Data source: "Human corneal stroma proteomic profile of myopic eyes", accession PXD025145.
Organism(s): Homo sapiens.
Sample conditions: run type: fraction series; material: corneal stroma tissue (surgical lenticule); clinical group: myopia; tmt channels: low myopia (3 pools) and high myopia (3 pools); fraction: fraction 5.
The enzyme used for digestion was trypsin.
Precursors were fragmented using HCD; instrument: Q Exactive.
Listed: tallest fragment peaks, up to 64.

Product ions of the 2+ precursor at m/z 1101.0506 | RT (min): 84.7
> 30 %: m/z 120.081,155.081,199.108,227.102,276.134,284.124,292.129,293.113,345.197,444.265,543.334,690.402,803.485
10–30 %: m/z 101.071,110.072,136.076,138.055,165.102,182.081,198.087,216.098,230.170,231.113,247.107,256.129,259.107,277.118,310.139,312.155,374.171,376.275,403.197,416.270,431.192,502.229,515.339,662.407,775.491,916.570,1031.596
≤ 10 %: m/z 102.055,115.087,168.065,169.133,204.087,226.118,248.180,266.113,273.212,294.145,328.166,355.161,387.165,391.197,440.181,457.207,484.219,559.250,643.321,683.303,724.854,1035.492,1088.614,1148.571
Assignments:
182.08  y1
310.14  y2
457.21  y3
683.30  y5
345.20  b1
444.27  b2
543.33  b3
690.40  b4
803.49  b5
916.57  b6
1031.60  b7
1088.61  b8
292.13  y2-H2O
293.11  y2-NH3
440.18  y3-NH3
416.27  a2
515.34  a3
662.41  a4
775.49  a5
155.08  internal-GP
198.09  internal-SQ-H2O
199.11  internal-PE-CO
216.10  internal-SQ
226.12  internal-AGP
227.10  internal-PE
259.11  internal-EF-H2O
266.11  internal-GPE-H2O
276.13  internal-FQ
277.12  internal-EF
284.12  internal-GPE
355.16  internal-AGPE
374.17  internal-PEF
431.19  internal-GPEF
502.23  internal-PEFQ
101.07  Imm-Q
102.06  Imm-E
120.08  Imm-F
136.08  Imm-Y
230.17  tag ion
Peptide call: [TMT6plex]-DVVFLIDGSQSAGPEFQY (99%)
Modifications: a TMT 6/10/11-plex tag on the N-terminus
Precursor mass error: -1.1 ppm
Intensity explained: 84%
Backbone bonds with an ion: 12 of 17
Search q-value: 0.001
From protein: Collagen alpha-3(VI) chain (COL6A3, P12111)
Position in protein: 1233-1250
Organism: Homo sapiens
Neutral mass: 2200.087 Da